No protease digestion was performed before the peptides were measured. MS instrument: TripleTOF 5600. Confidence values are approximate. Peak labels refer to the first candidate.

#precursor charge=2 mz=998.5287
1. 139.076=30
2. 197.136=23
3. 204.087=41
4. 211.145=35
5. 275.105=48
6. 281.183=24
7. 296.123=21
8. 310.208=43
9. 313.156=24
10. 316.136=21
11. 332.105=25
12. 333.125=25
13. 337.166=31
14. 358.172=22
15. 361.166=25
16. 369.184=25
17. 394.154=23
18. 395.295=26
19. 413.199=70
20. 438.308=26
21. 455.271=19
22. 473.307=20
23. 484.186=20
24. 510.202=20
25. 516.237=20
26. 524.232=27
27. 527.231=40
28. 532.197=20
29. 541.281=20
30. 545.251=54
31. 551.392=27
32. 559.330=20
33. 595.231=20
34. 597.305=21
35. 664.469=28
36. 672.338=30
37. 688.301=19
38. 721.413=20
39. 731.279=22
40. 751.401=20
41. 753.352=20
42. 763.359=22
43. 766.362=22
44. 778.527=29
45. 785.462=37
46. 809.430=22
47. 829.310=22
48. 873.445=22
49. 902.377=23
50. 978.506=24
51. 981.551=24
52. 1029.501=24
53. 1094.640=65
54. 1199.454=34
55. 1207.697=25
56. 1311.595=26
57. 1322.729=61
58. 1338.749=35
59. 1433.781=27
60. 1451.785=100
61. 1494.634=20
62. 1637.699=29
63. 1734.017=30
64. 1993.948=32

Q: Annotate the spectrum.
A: b13 (1451.79), int. PSID (413.20), b10 (1094.64), b12 (1322.73), y5 (545.25), b3 (310.21), b2 (211.15), b7 (778.53), b6 (664.47), b13-18 (1433.78), b5 (551.39), b11 (1207.70), y3 (361.17), b15-18^2+ (809.43)

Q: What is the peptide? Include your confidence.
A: LPVIKLNNCVIDEPSIDN
Certainty: 0.99

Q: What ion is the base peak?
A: The ion b13 gives the peak at m/z 1451.785; it corresponds to the first 13 residues (LPVIKLNNCVIDE), charge 1+.

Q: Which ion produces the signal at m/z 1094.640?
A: mz=1094.640; ion=b10; description=the first 10 residues (LPVIKLNNCV), charge 1+